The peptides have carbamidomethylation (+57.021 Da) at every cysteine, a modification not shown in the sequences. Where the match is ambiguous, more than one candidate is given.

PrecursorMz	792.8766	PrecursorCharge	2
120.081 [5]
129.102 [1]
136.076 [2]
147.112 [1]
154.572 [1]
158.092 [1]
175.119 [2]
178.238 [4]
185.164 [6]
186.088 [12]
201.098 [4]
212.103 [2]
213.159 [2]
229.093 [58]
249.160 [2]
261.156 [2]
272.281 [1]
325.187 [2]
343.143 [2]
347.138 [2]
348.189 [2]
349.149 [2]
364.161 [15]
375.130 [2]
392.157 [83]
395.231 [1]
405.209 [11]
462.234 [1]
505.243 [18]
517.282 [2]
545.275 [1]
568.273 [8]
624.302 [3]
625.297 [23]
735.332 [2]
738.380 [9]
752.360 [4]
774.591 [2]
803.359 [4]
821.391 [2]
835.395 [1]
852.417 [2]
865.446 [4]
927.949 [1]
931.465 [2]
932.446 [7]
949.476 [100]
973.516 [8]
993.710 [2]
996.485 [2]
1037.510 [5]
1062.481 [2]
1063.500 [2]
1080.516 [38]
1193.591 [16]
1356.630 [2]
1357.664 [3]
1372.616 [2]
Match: [+43.0058]-GQYLMPNIGYGSNK 0.90
Formula: C69H105N19O22S | Calculated monoisotopic mass: 1583.7402 Da | Mass error: -1.0 ppm | Explained intensity: 81% | Observed mass: 1583.739 Da | Order not shown by the fragments: G1-Q2
Ions assigned:
147.11  y1
261.16  y2
348.19  y3
405.21  y4
568.27  y5
625.30  y6
738.38  y7
852.42  y8
949.48  y9
1080.52  y10
1193.59  y11
229.09  b2
392.16  b3
505.24  b4
129.10  y1-H2O
835.40  y8-NH3
931.47  y9-H2O
932.45  y9-NH3
375.13  b3-NH3
201.10  a2
364.16  a3
212.10  internal PN
325.19  internal PNI
343.14  internal MPN
545.28  internal PNIGY
136.08  imm(Y)

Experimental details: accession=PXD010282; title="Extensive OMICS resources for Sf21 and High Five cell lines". Species listed for the study: Spodoptera frugiperda and Trichoplusia ni. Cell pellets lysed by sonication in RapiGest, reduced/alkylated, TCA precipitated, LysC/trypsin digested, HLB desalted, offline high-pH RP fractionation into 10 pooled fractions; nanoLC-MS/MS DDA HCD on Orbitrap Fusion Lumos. Sample conditions: strain: High Five; material: cells; extract: tryptic peptides, high pH reversed-phase prefractionated; method: MaxQuant Andromeda peak list, HCD FTMS. Proteolysis: trypsin. Fragment m/z values are singly charged equivalents where a charge could be assigned, and as recorded otherwise.